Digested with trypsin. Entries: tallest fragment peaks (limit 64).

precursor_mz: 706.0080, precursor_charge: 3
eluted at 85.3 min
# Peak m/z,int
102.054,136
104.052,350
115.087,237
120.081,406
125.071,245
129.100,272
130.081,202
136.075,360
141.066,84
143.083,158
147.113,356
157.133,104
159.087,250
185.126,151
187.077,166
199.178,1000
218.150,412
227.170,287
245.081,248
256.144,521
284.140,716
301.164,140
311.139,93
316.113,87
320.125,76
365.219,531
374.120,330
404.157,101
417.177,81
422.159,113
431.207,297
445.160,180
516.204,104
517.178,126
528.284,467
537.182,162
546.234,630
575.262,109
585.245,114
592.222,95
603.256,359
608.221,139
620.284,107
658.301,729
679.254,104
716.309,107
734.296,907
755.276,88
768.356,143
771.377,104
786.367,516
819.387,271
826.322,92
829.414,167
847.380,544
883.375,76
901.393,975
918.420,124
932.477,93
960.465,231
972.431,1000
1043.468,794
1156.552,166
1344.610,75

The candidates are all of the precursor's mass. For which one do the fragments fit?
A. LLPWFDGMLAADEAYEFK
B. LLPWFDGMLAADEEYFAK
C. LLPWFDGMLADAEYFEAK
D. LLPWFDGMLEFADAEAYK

B, LLPWFDGMLAADEEYFAK. Matched b and y ions: 9 for A, 11 for B, 9 for C and 6 for D.

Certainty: 99%
Annotated peaks: y1+ at 147.113, y2+ at 218.150, y3+ at 365.219, y4+ at 528.284, y6+ at 786.367, y7+ at 901.393, y8+ at 972.431, y9+ at 1043.468, y10+ at 1156.552, y12+ at 1344.610, b8+ at 960.465, y6-H2O+ at 768.356, y7-H2O+ at 883.375, a2+ at 199.178, internal-AA-CO at 115.087, internal-AA at 143.083, internal-LA-CO at 157.133, internal-LA at 185.126, internal-PW-CO at 256.144, internal-PW at 284.140, internal-YF at 311.139, internal-ADE at 316.113, internal-FDG at 320.125, internal-DEE at 374.120, internal-DGML at 417.177, internal-PWF at 431.207, internal-ADEE at 445.160, internal-DEEY at 537.182, internal-PWFD at 546.234, internal-PWFDG at 603.256, internal-PWFDGM at 734.296, Imm-E at 102.054, Imm-M at 104.052, Imm-F at 120.081, Imm-Y at 136.075